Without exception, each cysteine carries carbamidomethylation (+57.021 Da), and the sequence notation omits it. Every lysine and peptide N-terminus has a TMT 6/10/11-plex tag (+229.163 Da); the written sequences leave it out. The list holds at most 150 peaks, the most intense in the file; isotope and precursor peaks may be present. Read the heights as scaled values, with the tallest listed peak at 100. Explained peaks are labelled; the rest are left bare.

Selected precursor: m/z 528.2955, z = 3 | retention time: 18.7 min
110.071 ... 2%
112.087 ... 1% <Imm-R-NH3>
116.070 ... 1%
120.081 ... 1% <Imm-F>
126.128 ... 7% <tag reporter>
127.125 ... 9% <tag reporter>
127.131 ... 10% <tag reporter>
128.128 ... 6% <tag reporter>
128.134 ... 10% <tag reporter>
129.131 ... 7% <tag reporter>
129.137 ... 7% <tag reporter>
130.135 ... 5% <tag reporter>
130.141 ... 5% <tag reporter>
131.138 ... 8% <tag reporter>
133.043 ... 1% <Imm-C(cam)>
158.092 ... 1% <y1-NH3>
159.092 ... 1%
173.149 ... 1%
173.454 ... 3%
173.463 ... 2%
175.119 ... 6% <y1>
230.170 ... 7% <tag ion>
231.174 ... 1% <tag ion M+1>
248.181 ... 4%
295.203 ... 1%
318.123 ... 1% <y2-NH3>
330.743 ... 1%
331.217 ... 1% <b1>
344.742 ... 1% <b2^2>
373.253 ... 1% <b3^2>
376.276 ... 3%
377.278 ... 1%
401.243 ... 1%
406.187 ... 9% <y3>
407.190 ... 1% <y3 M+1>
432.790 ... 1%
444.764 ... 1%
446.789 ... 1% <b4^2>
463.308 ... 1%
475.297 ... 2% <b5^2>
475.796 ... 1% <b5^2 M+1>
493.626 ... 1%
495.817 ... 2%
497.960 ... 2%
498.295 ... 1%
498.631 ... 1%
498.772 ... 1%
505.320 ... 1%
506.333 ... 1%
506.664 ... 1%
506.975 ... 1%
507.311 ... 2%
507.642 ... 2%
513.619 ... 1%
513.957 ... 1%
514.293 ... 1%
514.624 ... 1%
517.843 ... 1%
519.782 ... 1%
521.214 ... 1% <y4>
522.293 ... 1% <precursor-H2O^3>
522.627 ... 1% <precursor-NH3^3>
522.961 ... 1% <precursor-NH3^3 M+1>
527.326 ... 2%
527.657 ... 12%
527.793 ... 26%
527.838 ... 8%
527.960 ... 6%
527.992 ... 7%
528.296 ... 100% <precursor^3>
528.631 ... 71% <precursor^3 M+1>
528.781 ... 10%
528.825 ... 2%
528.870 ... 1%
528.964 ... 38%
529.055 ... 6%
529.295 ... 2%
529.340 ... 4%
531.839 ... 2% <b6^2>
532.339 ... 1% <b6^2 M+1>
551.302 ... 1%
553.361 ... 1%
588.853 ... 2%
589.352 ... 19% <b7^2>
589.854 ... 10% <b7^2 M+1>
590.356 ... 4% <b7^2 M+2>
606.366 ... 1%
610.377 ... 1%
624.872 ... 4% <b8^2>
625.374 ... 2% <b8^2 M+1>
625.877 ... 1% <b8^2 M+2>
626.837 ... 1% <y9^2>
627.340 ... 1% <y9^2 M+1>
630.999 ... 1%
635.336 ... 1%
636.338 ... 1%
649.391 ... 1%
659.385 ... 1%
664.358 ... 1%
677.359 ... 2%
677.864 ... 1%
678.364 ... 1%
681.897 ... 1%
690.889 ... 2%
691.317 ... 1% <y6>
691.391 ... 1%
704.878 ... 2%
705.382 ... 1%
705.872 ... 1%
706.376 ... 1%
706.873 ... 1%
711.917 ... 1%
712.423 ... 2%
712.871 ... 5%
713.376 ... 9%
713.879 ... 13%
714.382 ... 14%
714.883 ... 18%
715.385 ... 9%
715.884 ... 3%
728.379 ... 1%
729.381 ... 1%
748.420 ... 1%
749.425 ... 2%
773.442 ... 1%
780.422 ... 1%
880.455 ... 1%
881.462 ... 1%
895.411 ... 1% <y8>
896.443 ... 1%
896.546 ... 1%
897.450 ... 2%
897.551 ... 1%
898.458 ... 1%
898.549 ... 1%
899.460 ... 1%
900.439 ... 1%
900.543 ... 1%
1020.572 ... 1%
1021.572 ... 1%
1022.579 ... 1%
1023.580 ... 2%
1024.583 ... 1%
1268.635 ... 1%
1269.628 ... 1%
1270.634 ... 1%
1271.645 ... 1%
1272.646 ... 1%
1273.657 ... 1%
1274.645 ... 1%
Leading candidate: TKGFGLDACR
Chance of being right: 99%
PTMs: only the fixed ones; Theoretical neutral mass: 1581.8703 Da; Bond coverage: 9 of 9; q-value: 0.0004; From protein: Calpain-11 (CAPN11, Q9UMQ6); Position in protein: 607-616; Species: Homo sapiens

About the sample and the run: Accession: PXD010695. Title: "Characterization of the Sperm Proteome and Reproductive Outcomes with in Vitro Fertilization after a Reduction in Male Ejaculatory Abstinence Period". Organism of origin: Homo sapiens. Conditions of this sample: material: sperm from semen; clinical group: normal. Peptides were produced with trypsin as the protease. The peptide ions were fragmented by HCD; the mass spectrometer was Orbitrap Fusion.